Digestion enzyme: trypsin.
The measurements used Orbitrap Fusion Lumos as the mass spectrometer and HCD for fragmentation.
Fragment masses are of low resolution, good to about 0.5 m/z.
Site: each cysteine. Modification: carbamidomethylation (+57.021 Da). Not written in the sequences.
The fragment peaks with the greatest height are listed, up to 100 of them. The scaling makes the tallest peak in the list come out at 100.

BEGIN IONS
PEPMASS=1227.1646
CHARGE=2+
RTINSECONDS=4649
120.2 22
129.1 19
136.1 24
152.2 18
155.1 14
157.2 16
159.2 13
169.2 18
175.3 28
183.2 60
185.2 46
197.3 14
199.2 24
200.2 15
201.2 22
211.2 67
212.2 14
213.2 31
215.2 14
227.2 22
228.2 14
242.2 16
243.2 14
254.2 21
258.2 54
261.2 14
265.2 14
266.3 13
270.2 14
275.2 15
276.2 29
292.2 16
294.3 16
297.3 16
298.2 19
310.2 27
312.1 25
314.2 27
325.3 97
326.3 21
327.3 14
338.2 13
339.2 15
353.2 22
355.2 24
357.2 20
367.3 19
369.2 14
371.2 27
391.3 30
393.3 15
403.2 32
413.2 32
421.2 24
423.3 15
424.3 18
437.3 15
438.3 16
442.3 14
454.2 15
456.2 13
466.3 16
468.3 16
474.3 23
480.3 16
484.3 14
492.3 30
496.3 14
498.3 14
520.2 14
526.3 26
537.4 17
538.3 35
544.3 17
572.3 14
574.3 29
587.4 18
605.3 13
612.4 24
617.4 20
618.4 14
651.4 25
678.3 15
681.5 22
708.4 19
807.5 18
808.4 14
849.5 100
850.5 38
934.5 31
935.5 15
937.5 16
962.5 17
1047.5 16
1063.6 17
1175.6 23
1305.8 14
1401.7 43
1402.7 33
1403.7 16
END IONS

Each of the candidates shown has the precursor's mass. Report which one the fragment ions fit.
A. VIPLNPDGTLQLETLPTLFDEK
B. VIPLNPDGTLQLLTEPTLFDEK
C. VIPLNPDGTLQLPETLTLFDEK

(A)
b and y ions that find a matching peak: 12 for A, 10 for B and 9 for C.

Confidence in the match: secure
Peak assignments:
- 849.5: y7
- 258.2: y2-18
- 185.2: a2
- 850.5: y7 iso1
- 538.3: y4
- 213.2: b2
- 391.3: y3
- 276.2: y2
- 310.2: b3
- 651.4: y5
- 1175.6: y10-17
- 120.2: imm F
- 617.4: b6-17
- 129.1: y1-18
- 962.5: y8
- 537.4: b5
- 1063.6: y9
- 292.2: b3-18
- 423.3: b4
- 1305.8: y11
- 520.2: y4-18 or b5-17